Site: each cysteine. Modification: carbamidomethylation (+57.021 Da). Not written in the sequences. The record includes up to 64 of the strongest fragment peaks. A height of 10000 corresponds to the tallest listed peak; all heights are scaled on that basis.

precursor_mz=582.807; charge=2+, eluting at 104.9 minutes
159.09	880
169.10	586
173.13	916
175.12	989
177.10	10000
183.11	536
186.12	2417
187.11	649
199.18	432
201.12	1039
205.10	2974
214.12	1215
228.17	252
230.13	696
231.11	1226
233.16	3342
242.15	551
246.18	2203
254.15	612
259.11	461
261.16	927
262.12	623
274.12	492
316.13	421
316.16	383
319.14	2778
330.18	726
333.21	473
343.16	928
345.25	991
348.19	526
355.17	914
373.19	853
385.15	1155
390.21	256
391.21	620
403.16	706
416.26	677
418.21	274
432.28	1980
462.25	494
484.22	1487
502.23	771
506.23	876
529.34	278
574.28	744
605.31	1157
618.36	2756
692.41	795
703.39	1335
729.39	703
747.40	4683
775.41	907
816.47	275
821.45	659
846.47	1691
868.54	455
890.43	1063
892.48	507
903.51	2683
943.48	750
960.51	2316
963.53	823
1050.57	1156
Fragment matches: 159.09 is Imm-W; 169.10 is internal-SV-18; 177.10 is a2; 186.12 is internal-NV-28; 187.11 is internal-SV; 205.10 is b2; 214.12 is internal-NV; 228.17 is y2-18; 246.18 is y2; 262.12 is internal-FN; 274.12 is internal-WS; 316.13 is internal-EW; 319.14 is b3; 343.16 is internal-NVE; 345.25 is y3; 355.17 is internal-WSV-18; 373.19 is internal-WSV; 385.15 is internal-EWS-18; 390.21 is a4; 403.16 is internal-EWS; 418.21 is b4; 432.28 is y4; 502.23 is internal-VEWS; 618.36 is y5; 729.39 is y6-18; 747.40 is y6; 846.47 is y7; 943.48 is y8-17; 960.51 is y8
Match: GFNVEWSVVK (almost certain)
Modified residues: none
Theoretical neutral mass: 1163.5975 Da
Share of listed intensity explained: 61%
Bonds covered: 7 of 9
Neutral mass: 1163.599 Da
Residues whose order the peaks leave open: G1-F2, V9-K10

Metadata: Proteolysis was carried out with trypsin. These spectra were measured on Q Exactive.